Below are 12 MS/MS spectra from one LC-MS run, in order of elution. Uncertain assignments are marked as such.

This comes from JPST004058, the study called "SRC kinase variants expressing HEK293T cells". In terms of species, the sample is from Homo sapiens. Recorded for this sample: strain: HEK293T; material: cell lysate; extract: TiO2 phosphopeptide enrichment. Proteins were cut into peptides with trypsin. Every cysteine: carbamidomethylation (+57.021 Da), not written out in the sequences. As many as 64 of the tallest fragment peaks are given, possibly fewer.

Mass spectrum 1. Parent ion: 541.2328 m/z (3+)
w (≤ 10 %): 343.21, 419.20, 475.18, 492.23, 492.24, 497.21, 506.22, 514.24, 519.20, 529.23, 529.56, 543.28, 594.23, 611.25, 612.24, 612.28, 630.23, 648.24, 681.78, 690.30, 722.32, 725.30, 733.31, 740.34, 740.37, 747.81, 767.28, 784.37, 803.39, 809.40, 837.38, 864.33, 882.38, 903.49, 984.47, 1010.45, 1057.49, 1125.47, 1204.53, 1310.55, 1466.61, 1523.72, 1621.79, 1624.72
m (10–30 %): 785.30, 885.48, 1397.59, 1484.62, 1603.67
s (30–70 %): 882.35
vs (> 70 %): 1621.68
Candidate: HSSGQDKPHETY[Phospho]R
Estimated probability: 99%
Other possibilities: none in contention
Fragment ions:
| m/z | ion |
|---|---|
| 419.20 | b(8) 2+ |
| 497.21 | b(5) |
| 519.20 | y(3) |
| 594.23 | b(6)-H2O |
| 612.24 | b(6) |
| 630.23 | y(4)-H2O |
| 648.24 | y(4) |
| 690.30 | y(11)-H2O 2+ |
| 722.32 | b(7)-H2O |
| 740.34 | b(7) |
| 767.28 | y(5)-H2O |
| 785.30 | y(5) |
| 837.38 | b(8) |
| 864.33 | y(6)-H2O |
| 882.35 | y(6) |
| 1010.45 | y(7) |
| 1125.47 | y(8) |
| 1204.53 | b(11) |
| 1310.55 | y(10) |
| 1397.59 | y(11) |
| 1466.61 | y(12)-H2O |
| 1484.62 | y(12) |
| 1621.68 | parent |

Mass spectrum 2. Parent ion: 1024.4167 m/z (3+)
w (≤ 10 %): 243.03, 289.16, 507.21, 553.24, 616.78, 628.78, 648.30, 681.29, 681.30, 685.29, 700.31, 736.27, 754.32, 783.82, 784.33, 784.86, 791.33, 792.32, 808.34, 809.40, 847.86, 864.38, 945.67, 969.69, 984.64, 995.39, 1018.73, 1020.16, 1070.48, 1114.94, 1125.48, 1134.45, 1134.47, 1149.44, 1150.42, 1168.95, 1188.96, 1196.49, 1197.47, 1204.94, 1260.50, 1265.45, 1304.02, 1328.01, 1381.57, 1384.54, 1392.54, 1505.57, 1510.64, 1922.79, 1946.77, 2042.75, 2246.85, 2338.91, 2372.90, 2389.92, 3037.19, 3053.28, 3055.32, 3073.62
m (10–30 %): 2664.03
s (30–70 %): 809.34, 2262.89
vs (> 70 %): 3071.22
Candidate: QSSYSQQPY[Phospho]NNQGQQQNM[Oxidation]ESSGSQGGR
Estimated probability: 90%
Other possibilities: none in contention
Fragment ions:
| m/z | ion |
|---|---|
| 289.16 | y(3) |
| 553.24 | b(5) |
| 648.30 | y(7) |
| 681.29 | b(6) |
| 783.82 | y(15) 2+ |
| 784.33 | y(15) 2+ 13C |
| 791.33 | b(7)-H2O |
| 792.32 | b(7)-NH3 |
| 809.34 | b(7) |
| 847.86 | y(16) 2+ |
| 864.38 | y(9) |
| 1018.73 | parent-NH3 3+ |
| 1149.44 | b(9) |
| 1381.57 | y(13) |
| 1505.57 | b(12) |
| 1922.79 | y(18) |
| 1946.77 | b(16) |
| 2262.89 | y(20) |
| 2372.90 | y(21)-H2O |
| 3071.22 | parent |

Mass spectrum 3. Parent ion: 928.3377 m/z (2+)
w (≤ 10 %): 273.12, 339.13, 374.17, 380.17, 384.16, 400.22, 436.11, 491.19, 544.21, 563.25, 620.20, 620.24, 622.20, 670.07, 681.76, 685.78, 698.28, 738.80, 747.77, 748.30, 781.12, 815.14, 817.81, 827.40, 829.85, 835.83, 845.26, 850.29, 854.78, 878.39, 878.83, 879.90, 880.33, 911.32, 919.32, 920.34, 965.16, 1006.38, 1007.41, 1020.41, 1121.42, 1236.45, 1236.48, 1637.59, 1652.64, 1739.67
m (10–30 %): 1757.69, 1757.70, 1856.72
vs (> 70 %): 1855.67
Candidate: SMGSQEDDSGNKPSS[Phospho]YS
Estimated probability: 55%
Other possibilities: SMGSQEDDSGNKPS[Phospho]SYS [20%]; SMGSQEDDSGNKPSSYS[Phospho] [15%]; SMGSQEDDSGNKPSSY[Phospho]S [10%]
The doubt is over which residue is modified.
Fragment ions (top candidate):
| m/z | ion |
|---|---|
| 436.11 | y(3) |
| 491.19 | b(5) |
| 620.20 | y(5) |
| 620.24 | b(6) |
| 698.28 | y(13)-H3PO4 2+ |
| 748.30 | y(6) |
| 835.83 | y(16)-H3PO4 2+ |
| 850.29 | b(8) |
| 919.32 | parent-H2O 2+ |
| 1006.38 | y(9) |
| 1121.42 | y(10) |
| 1236.45 | y(11) |
| 1236.48 | b(12) |
| 1637.59 | y(15) |
| 1652.64 | b(16)-H3PO4 |
| 1855.67 | parent |

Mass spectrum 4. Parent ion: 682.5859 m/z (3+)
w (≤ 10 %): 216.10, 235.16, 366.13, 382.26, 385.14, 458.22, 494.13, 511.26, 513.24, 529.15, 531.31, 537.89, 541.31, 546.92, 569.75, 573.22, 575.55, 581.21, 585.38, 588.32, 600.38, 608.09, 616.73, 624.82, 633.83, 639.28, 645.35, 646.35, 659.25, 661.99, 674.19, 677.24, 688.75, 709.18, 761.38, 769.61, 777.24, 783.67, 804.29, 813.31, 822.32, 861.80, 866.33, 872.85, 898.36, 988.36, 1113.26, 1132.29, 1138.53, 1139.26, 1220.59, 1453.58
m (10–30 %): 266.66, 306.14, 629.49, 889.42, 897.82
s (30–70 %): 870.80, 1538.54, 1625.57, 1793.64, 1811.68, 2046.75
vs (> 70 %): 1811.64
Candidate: AYADSY[Phospho]YY[Phospho]EDGGMKPR
Estimated probability: 35%
Other possibilities: AYADSY[Phospho]Y[Phospho]YEDGGMKPR [30%]; AYADSYY[Phospho]Y[Phospho]EDGGMKPR [20%]
The doubt is over which residue is modified.
Fragment ions (top candidate):
| m/z | ion |
|---|---|
| 306.14 | b(3) |
| 494.13 | int. SY[Phospho]Y |
| 531.31 | y(4) |
| 588.32 | y(5) |
| 645.35 | y(6) |
| 804.29 | y(12)-H2O 2+ |
| 861.80 | y(13)-H2O 2+ |
| 870.80 | y(13) 2+ |
| 889.42 | y(8) |
| 897.82 | y(14)-NH3 2+ |
| 1538.54 | y(11) |
| 1625.57 | y(12) |
| 1793.64 | y(14)-H2O |
| 1811.64 | y(14) |

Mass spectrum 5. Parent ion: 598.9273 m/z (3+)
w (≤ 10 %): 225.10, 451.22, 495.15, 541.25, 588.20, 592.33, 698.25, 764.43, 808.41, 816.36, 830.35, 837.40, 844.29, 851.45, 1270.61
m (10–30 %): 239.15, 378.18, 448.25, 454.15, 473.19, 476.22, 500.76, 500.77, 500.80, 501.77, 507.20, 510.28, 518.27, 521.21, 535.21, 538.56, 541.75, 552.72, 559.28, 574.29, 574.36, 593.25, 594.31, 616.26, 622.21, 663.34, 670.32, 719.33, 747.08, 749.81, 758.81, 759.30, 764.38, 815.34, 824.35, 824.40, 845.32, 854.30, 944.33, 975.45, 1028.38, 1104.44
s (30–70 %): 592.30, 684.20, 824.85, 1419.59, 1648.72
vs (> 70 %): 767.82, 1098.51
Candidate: FLDTSHY[Phospho]STAGSSSVR
Estimated probability: 90%
Other possibilities: FLDTSHYS[Phospho]TAGSSSVR [5%]
The doubt is over which residue is modified.
Fragment ions (top candidate):
| m/z | ion |
|---|---|
| 448.25 | y(4) |
| 507.20 | b(8)-H2O 2+ |
| 574.29 | y(6)-H2O |
| 592.30 | y(6) |
| 593.25 | parent-NH3 3+ |
| 616.26 | y(11) 2+ |
| 663.34 | y(7) |
| 758.81 | y(14)-H2O 2+ |
| 759.30 | y(14)-NH3 2+ |
| 764.38 | y(8) |
| 767.82 | y(14) 2+ |
| 815.34 | y(15)-H2O 2+ |
| 824.35 | y(15) 2+ |
| 824.85 | y(15) 2+ 13C |
| 1419.59 | y(13) |

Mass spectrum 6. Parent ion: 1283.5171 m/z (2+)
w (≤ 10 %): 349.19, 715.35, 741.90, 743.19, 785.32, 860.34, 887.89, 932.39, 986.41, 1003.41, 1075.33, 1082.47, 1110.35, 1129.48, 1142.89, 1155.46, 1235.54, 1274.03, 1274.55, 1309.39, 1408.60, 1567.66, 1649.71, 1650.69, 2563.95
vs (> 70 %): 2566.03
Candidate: AADSQNSGEGNTGAAESSFSQEVS[Phospho]R
Estimated probability: 30%
Other possibilities: AADSQNSGEGNTGAAESSFS[Phospho]QEVSR [30%]; anything else [40%]
The doubt is over which residue is modified.
Fragment ions (top candidate):
| m/z | ion |
|---|---|
| 785.32 | y(6) |
| 860.34 | b(9) |
| 932.39 | y(7) |
| 1649.71 | y(15) |
| 2566.03 | parent |

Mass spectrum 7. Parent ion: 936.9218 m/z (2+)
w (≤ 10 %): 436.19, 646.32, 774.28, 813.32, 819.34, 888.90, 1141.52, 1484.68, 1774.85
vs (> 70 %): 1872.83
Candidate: ATSEEDVSIKS[Phospho]PICEK
Estimated probability: 90%
Other possibilities: none in contention
Fragment ions:
| m/z | ion |
|---|---|
| 436.19 | y(3) |
| 646.32 | y(5) |
| 813.32 | y(6) |
| 819.34 | b(8) |
| 1141.52 | y(9) |
| 1484.68 | y(12) |
| 1872.83 | parent |

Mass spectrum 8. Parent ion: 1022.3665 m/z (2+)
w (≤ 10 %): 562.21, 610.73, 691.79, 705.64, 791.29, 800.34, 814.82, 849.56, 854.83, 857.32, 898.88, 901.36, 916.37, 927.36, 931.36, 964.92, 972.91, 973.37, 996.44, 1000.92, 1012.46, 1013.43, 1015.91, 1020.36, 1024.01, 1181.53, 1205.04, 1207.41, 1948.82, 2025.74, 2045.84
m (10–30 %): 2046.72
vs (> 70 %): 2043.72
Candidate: Y[Phospho]GDFRADDADEFGY[Phospho]SR
Estimated probability: 40%
Other possibilities: Y[Phospho]GDFRADDADEFGYS[Phospho]R [15%]; anything else [45%]
The doubt is over which residue is modified.
Fragment ions (top candidate):
| m/z | ion |
|---|---|
| 562.21 | y(4) |
| 814.82 | y(13) 2+ |
| 973.37 | parent-H3PO4 2+ |
| 1020.36 | b(8) |
| 2043.72 | parent |

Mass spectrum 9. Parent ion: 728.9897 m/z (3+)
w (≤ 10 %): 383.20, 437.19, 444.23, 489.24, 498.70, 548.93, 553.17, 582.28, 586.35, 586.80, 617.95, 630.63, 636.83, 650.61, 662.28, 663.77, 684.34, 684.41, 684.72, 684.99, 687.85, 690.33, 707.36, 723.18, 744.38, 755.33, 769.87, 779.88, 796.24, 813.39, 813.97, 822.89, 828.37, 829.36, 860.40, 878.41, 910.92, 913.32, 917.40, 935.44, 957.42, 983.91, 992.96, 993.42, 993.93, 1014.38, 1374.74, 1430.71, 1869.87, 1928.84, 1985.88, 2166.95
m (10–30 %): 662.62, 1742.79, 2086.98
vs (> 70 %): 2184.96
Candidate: S[Phospho]LGGESSGGTTPVGSFHTEAAR
Estimated probability: 30%
Other possibilities: SLGGES[Phospho]SGGTTPVGSFHTEAAR [20%]; SLGGESS[Phospho]GGTTPVGSFHTEAAR [5%]; anything else [45%]
The doubt is over which residue is modified.
Fragment ions (top candidate):
| m/z | ion |
|---|---|
| 636.83 | y(12) 2+ |
| 684.34 | y(6) |
| 744.38 | y(15) 2+ |
| 813.39 | y(7)-H2O |
| 822.89 | y(17)-NH3 2+ |
| 913.32 | b(10) |
| 1014.38 | b(11) |
| 1430.71 | y(14) |
| 2184.96 | parent |

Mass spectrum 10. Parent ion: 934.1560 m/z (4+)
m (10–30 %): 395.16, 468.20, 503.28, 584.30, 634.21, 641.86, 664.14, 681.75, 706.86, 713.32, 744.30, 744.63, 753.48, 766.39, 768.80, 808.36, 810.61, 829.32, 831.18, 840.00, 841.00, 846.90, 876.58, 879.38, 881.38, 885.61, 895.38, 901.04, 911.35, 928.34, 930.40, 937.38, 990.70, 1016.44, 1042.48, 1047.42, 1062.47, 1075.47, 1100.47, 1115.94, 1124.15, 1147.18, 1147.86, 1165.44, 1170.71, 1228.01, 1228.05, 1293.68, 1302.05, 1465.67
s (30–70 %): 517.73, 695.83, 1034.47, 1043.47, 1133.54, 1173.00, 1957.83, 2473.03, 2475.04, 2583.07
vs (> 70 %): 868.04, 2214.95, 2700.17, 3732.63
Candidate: YMAENPTAGVVQEEEEDNLEY[Phospho]DSDGNPIAPTKK
Estimated probability: 60%
Other possibilities: anything else [40%]
Fragment ions:
| m/z | ion |
|---|---|
| 1016.44 | b(10)-H2O |
| 1034.47 | b(10) |
| 1042.48 | y(28) 3+ |
| 1043.47 | y(18) 2+ |
| 1133.54 | b(11) |
| 1147.18 | y(31) 3+ |
| 1228.01 | y(21)-H2O 2+ |
| 2214.95 | y(19) |
| 2473.03 | y(21) |
| 2583.07 | y(22)-H2O |
| 2700.17 | y(23) |

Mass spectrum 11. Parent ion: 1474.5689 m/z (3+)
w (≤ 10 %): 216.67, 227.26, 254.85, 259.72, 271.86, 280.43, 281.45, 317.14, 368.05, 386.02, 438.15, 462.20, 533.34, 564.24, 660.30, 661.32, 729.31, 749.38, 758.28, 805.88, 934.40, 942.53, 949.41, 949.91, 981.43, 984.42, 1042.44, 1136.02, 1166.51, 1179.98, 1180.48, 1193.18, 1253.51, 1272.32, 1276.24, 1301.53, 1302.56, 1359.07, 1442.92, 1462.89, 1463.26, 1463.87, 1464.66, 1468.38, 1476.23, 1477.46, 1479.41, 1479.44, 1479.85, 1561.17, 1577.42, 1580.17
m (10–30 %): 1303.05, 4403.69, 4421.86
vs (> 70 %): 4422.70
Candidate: TQSYPT[Phospho]DWSDDESNNPFSSTDANGDSNPFDDDATSGTEVR
Estimated probability: 15%
Other possibilities: TQSYPTDWS[Phospho]DDESNNPFSSTDANGDSNPFDDDATSGTEVR [10%]; TQS[Phospho]YPTDWSDDESNNPFSSTDANGDSNPFDDDATSGTEVR [10%]; TQSY[Phospho]PTDWSDDESNNPFSSTDANGDSNPFDDDATSGTEVR [5%]; anything else [60%]
The doubt is over which residue is modified.
Fragment ions (top candidate):
| m/z | ion |
|---|---|
| 317.14 | b(3) |
| 462.20 | b(4)-H2O |
| 660.30 | b(6)-H3PO4 |
| 749.38 | y(7) |
| 758.28 | b(6) |
| 984.42 | y(19) 2+ |
| 1301.53 | y(25) 2+ |

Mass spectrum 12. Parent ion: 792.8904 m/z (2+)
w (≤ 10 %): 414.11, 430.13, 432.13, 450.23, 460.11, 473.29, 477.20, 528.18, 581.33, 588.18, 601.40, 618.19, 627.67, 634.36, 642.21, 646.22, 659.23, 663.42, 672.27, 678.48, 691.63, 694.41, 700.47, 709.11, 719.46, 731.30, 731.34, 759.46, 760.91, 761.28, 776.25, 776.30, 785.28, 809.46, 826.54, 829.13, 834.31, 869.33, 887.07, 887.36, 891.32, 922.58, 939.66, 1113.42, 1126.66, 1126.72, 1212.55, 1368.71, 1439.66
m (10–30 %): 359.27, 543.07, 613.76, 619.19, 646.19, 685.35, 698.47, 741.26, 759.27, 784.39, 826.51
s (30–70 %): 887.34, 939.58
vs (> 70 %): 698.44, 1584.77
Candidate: TDY[Phospho]WLQPEIIVK
Estimated probability: 99%
Other possibilities: none in contention
Fragment ions:
| m/z | ion |
|---|---|
| 359.27 | y(3) |
| 460.11 | b(3) |
| 601.40 | y(5) |
| 618.19 | a(4) |
| 646.19 | b(4) |
| 698.44 | y(6) |
| 741.26 | b(5)-H2O |
| 759.27 | b(5) |
| 784.39 | parent-NH3 2+ |
| 809.46 | y(7)-NH3 |
| 826.51 | y(7) |
| 869.33 | b(6)-H2O |
| 887.34 | b(6) |
| 939.58 | y(8) |
| 1113.42 | b(8) |
| 1368.71 | y(10) |
| 1584.77 | parent |